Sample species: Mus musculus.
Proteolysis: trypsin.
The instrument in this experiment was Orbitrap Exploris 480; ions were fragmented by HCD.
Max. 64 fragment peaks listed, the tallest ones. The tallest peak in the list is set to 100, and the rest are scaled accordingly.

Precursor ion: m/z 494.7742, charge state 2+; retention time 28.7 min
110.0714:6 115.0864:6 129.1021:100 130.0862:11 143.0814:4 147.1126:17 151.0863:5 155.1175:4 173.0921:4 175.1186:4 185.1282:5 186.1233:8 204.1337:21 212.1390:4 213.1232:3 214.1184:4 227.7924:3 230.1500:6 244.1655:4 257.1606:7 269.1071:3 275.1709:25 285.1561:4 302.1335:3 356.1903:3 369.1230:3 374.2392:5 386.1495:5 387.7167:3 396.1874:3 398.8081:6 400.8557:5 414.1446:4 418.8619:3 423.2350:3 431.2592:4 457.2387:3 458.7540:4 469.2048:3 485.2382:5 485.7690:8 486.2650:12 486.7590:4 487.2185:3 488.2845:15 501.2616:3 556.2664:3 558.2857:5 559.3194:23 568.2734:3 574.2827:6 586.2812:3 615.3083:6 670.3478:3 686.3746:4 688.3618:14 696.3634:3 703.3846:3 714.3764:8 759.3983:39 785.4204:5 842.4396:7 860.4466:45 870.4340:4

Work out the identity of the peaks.
147.1126 (y1 +K), 204.1337 (y2 +G), 275.1709 (y3 +A), 374.2392 (y4 +V), 431.2592 (y5 +G), 488.2845 (y6 +G), 559.3194 (y7 +A), 688.3618 (y8 +E), 759.3983 (y9 +A), 860.4466 (y10 +T), 230.1500 (b2 +KT), 501.2616 (b5 +AEA), 558.2857 (b6 +G), 615.3083 (b7 +G), 714.3764 (b8 +V), 785.4204 (b9 +A), 842.4396 (b10 +G), 129.1021 (y1-H2O), 130.0862 (y1-NH3), 186.1233 (y2-H2O), 257.1606 (y3-H2O), 670.3478 (y8-H2O), 212.1390 (b2-H2O), 213.1232 (b2-NH3), 696.3634 (b8-H2O), 485.7690 (parent-H2O^2), 486.2650 (parent-NH3^2), 173.0921 (internal TA), 214.1184 (internal GGV), 285.1561 (internal AGGV), 302.1335 (internal TAE)

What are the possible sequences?
1. KTAEAGGVAGK (prob. 99%)

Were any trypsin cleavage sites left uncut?
The enzyme failed to cut after K1, giving a count of 1.